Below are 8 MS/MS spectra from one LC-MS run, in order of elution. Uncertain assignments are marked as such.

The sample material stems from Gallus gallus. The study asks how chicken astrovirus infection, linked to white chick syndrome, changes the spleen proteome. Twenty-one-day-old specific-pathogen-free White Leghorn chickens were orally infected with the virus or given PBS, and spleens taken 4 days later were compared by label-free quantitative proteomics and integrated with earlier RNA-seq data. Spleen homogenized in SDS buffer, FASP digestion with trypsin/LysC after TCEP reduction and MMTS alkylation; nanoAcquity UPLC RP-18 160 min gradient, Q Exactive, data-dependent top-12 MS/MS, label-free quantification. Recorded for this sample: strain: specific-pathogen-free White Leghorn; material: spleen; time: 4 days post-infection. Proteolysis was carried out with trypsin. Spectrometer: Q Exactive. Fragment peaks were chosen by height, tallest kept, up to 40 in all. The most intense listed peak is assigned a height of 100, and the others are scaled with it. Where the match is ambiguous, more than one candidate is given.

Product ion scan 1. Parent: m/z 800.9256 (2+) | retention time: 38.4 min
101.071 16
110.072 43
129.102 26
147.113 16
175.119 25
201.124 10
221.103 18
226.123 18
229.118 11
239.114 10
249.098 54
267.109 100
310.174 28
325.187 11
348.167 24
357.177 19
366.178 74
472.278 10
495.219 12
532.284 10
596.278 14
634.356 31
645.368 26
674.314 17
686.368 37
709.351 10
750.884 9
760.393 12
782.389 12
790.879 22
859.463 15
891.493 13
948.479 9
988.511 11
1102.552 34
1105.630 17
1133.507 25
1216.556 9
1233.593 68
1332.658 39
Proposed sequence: VEHETLKEPQVYK via the M+1 peak
Certainty: 99%
Alternatives: none
Calculated mass: 1598.8304 Da
Matched intensity: 42%
Precursor neutral mass: 1599.837 Da (M+1 peak)
Residues whose order the peaks leave open: T5-L6, K7-E8, P9-V11
Peak labels: [(366.18, "b3"), (110.07, "Imm-H"), (686.37, "y11(2+)"), (634.36, "y5"), (310.17, "y2"), (129.10, "y1-H2O"), (348.17, "b3-H2O"), (1105.63, "y9"), (147.11, "y1"), (101.07, "Imm-Q"), (891.49, "y7"), (495.22, "b4"), (229.12, "b2"), (325.19, "internal-PQV"), (709.35, "b6"), (201.12, "a2"), (472.28, "internal-ETLK"), (948.48, "b8-H2O"), (750.88, "y12(2+)")]

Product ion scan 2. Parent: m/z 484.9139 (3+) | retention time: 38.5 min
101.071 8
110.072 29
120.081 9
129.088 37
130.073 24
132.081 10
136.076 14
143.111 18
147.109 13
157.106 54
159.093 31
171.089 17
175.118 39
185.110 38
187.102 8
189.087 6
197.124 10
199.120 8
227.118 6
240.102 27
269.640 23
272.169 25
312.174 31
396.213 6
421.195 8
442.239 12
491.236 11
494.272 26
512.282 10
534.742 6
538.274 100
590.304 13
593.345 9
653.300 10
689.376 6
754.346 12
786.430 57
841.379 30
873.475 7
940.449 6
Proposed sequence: QQALAVSTDPEHR via the M+1 peak
Certainty: 99%
Alternatives: none
Calculated mass: 1450.7165 Da
Matched intensity: 42%
From protein: Coatomer subunit beta' (COPB2, A0A8V1A960)
Protein positions: 644-656
Precursor neutral mass: 1451.720 Da (M+1 peak)
Residues whose order the peaks leave open: Q1-A5, P10-E11
Peak labels: [(538.27, "y4"), (175.12, "y1"), (312.17, "y2"), (841.38, "y7"), (110.07, "Imm-H"), (494.27, "b5-H2O"), (269.64, "y4(2+)"), (754.35, "y6"), (512.28, "b5"), (653.30, "y5"), (593.35, "b6-H2O"), (101.07, "a1"), (421.20, "y7(2+)"), (940.45, "y8"), (189.09, "internal-ST")]

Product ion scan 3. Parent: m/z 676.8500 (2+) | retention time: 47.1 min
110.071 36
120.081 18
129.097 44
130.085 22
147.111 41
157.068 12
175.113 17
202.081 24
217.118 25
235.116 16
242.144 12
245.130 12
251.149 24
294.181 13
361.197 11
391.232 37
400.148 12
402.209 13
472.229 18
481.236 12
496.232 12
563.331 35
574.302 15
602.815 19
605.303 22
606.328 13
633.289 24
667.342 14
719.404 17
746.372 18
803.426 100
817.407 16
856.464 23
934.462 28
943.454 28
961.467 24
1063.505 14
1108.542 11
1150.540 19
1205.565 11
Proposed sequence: FGGPHHIAGSPFK via the M+1 peak
Certainty: 99%
Alternatives: none
Calculated mass: 1350.6833 Da
Matched intensity: 53%
From protein: Filamin (Q90WF1)
Protein positions: 2450-2462
Precursor neutral mass: 1351.685 Da (M+1 peak)
Residues whose order the peaks leave open: G3-H5, G9-S10
Peak labels: [(147.11, "y1"), (391.23, "y3"), (110.07, "Imm-H"), (943.45, "b10-H2O"), (633.29, "b6"), (961.47, "b10"), (251.15, "internal-HI"), (856.46, "y8"), (130.09, "y1-NH3"), (602.82, "y12(2+)"), (472.23, "b10-H2O(2+)"), (746.37, "b7"), (120.08, "Imm-F"), (719.40, "y7"), (817.41, "b8"), (574.30, "y11(2+)"), (667.34, "precursor-H2O(2+)"), (606.33, "y6"), (294.18, "y2"), (496.23, "b5"), (481.24, "b10(2+)"), (245.13, "internal-PF"), (1205.57, "b12")]

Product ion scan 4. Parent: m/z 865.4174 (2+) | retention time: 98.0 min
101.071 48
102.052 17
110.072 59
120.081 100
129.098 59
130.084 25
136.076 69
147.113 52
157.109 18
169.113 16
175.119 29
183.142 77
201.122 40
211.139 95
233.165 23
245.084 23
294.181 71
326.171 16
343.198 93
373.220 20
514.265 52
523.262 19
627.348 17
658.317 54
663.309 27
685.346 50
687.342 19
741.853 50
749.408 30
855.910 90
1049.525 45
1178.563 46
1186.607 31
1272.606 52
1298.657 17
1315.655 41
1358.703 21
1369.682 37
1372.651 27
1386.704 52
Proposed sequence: EVQGHESSTFLGYFK via the M+1 peak
Certainty: 99%
Alternatives: none
Calculated mass: 1727.8155 Da
Matched intensity: 52%
From protein: Gelsolin (GSN, O93510)
Protein positions: 144-158
Precursor neutral mass: 1728.820 Da (M+1 peak)
Residues whose order the peaks leave open: E1-Q3, S7-F10
Peak labels: [(120.08, "Imm-F"), (855.91, "precursor-H2O(2+)"), (294.18, "y2"), (136.08, "Imm-Y"), (110.07, "Imm-H"), (658.32, "y11(2+)"), (1272.61, "b12"), (147.11, "y1"), (514.27, "y4"), (741.85, "y13-H2O(2+)"), (101.07, "Imm-Q"), (1178.56, "y10"), (1049.53, "y9"), (201.12, "a2"), (1372.65, "y12"), (130.08, "y1-NH3"), (627.35, "y5")]

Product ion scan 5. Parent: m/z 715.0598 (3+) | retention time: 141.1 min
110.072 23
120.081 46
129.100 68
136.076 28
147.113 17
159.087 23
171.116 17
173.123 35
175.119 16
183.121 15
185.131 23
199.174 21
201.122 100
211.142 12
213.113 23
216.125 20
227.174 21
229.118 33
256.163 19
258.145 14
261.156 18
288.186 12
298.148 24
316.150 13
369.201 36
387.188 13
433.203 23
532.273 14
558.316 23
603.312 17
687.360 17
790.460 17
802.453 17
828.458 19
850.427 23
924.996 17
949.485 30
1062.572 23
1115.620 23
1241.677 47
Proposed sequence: DISAVLSSKPSLLDLAVGDNK via the M+1 peak
Certainty: 90%
Alternatives: none
Calculated mass: 2141.1580 Da
Matched intensity: 31%
Precursor neutral mass: 2142.158 Da (M+1 peak)
Residues whose order the peaks leave open: D1-I2, V5-K9, P10-L15, G18-D19
Peak labels: [(201.12, "a2"), (1241.68, "y12"), (229.12, "b2"), (433.20, "y4"), (261.16, "y2"), (603.31, "y6"), (147.11, "y1"), (532.27, "y5"), (258.15, "internal-SAV"), (316.15, "b3"), (387.19, "b4")]

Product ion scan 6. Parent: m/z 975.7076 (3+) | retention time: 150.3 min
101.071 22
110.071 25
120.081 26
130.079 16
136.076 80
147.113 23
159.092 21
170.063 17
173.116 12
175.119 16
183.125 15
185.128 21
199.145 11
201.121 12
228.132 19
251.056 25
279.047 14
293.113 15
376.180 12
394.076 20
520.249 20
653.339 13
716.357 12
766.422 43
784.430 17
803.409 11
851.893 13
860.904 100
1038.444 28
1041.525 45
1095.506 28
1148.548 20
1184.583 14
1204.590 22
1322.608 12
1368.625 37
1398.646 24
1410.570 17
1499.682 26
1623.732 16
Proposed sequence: C[Methylthio]EDC[Methylthio]GGLLSEGDNQGC[Methylthio]YPLDGHILC[Methylthio]K via the M+2 peak
Certainty: 60%
Alternatives: none
Precursor neutral mass: 2924.101 Da (M+2 peak)
Peak labels: [(136.08, "Imm-Y"), (1041.53, "y9"), (251.06, "a2"), (110.07, "Imm-H"), (147.11, "y1"), (101.07, "Imm-Q"), (1204.59, "y10"), (394.08, "b3"), (520.25, "internal-PLDGH"), (279.05, "b2"), (716.36, "y6")]

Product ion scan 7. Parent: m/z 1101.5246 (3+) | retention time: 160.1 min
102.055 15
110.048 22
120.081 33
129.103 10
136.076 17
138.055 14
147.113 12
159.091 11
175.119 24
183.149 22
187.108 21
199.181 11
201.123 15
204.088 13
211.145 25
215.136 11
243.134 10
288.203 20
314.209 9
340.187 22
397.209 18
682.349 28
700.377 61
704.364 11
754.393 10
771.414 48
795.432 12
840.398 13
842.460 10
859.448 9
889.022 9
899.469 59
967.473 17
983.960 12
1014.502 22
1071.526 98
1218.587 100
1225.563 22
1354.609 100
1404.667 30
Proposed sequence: LREPADLGDEEEPLEGFSVFGN[Deamidated]GAAPWELR via the M+1 peak
Certainty: 90%
Alternatives: none
Calculated mass: 3300.5575 Da
Matched intensity: 83%
From protein: Elastin microfibril interfacer 1 (EMILIN1, A0A8V0Y0F3)
Protein positions: 407-436
Precursor neutral mass: 3301.552 Da (M+1 peak)
Residues whose order the peaks leave open: L1-D6, G8-D9, P13-F17, S18-V19, P26-E28
Peak labels: [(1354.61, "b12"), (1218.59, "y11"), (1071.53, "y10"), (700.38, "y5"), (899.47, "y8"), (771.41, "y6"), (120.08, "Imm-F"), (1404.67, "y13"), (682.35, "b6"), (211.15, "internal-PL"), (175.12, "y1"), (1014.50, "y9"), (1225.56, "b11"), (340.19, "internal-EPL"), (183.15, "internal-PL-CO"), (187.11, "internal-SV"), (288.20, "y2"), (397.21, "internal-PADL"), (967.47, "b9"), (102.06, "Imm-E"), (795.43, "b7"), (983.96, "b18-H2O(2+)"), (159.09, "Imm-W"), (842.46, "y7"), (243.13, "internal-LE"), (754.39, "y6-NH3")]

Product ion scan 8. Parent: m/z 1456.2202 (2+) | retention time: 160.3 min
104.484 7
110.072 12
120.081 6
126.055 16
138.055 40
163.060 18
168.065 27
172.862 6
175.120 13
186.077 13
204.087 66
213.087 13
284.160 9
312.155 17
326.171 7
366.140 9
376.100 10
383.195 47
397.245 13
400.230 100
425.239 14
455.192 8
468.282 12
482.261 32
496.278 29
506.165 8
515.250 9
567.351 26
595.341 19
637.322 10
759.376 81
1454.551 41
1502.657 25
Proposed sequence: LPDVAVPTIQN[Deamidated]GAAVSDLSWDPFDPQR via the M+2 peak
Certainty: 85%
Alternatives: LPDVAVPTIQ[Deamidated]NGAAVSDLSWDPFDPQR via the M+2 peak (confidence 5%)
Calculated mass: 2908.4243 Da
Matched intensity: 56%
Precursor neutral mass: 2910.426 Da (M+2 peak)
Residues whose order the peaks leave open: L1-D3, P7-D21, P22-F23, P25-Q26
Peak labels under the best match: [(400.23, "y3"), (759.38, "y6"), (383.20, "internal-PDVA"), (482.26, "internal-PDVAV"), (496.28, "b5"), (567.35, "a6"), (595.34, "b6"), (312.16, "internal-PDV"), (425.24, "b4"), (397.25, "a4"), (175.12, "y1"), (468.28, "a5"), (515.25, "y4"), (326.17, "b3"), (120.08, "Imm-F")]